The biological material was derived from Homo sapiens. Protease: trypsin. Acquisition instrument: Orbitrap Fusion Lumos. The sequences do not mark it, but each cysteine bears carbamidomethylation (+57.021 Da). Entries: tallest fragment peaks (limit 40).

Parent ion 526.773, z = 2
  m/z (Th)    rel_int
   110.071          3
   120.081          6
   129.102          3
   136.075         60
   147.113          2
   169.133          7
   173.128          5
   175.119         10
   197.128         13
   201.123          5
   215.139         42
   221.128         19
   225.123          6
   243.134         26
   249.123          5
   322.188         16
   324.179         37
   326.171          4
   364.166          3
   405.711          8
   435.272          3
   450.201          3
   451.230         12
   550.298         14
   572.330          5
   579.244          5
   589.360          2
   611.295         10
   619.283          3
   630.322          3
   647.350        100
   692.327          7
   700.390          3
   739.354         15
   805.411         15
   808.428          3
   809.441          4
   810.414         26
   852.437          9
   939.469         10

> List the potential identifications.
ELYPVEFR
Match confidence: 0.99
Lower-ranked matches: n/a

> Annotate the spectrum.
m/z 120.081: Imm-F
m/z 136.075: Imm-Y
m/z 169.133: PV-CO internal
m/z 175.119: y1
m/z 197.128: PV internal
m/z 215.139: a2
m/z 225.123: b2-H2O
m/z 243.134: b2
m/z 322.188: y2
m/z 324.179: y5(2+)
m/z 326.171: PVE internal
m/z 405.711: y6(2+)
m/z 451.230: y3
m/z 550.298: y4
m/z 630.322: y5-NH3
m/z 647.350: y5
m/z 810.414: y6
Further peaks fit a co-eluting peptide: LSIQCYLR, charge 2, m/z 526.78; its peaks: b2 201.123, y4 611.295, y5 739.354, y6 852.437, y7 939.469